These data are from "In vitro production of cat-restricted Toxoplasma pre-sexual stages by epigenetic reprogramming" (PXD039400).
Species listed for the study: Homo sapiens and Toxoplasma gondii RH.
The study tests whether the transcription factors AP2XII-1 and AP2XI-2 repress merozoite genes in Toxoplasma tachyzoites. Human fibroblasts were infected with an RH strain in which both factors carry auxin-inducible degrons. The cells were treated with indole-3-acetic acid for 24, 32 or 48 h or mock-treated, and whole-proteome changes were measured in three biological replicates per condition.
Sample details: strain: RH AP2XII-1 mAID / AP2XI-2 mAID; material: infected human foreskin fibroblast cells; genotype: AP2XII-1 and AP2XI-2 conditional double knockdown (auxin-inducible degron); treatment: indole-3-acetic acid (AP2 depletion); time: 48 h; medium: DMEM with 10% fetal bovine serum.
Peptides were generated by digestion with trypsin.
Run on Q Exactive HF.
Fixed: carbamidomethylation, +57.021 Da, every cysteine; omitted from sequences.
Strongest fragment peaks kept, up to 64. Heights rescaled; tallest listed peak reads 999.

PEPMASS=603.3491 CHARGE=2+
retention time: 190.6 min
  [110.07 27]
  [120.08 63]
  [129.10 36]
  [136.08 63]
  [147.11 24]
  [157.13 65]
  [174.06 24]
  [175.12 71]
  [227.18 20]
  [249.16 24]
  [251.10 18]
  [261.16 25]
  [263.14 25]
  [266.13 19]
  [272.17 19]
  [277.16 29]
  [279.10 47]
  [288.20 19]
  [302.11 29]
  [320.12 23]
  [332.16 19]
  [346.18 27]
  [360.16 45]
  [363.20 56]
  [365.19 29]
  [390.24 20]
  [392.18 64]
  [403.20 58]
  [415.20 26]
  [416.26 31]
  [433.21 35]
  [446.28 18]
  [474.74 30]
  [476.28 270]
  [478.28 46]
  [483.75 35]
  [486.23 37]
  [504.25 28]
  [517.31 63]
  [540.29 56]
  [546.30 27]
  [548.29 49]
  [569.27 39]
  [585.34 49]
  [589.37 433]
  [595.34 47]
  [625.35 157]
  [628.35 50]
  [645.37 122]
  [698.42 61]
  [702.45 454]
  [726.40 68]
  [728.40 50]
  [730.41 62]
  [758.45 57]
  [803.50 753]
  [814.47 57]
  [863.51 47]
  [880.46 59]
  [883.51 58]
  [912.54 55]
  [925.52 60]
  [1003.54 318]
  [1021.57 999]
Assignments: 157.13 (a(2)), 175.12 (y(1)), 227.18 (internal LI), 302.11 (internal W[Dioxidation]T-H2O), 320.12 (internal W[Dioxidation]T), 332.16 (internal LW[Dioxidation]), 346.18 (y(3)-NH3), 363.20 (y(3)), 403.20 (b(3)), 415.20 (internal LW[Dioxidation]T-H2O), 433.21 (internal LW[Dioxidation]T), 476.28 (y(4)), 486.23 (b(4)-H2O), 589.37 (y(5)), 702.45 (y(6)), 803.50 (y(7)), 1021.57 (y(8))
Call: ALW[Dioxidation]TLILTSR
Estimated probability: 90%
Elemental formula: C55H92N14O16 | Mass error: +1.7 ppm | Protein match: ER membrane protein complex subunit 2 (BN1205_109340, B9QP59) | Taxon: Toxoplasma gondii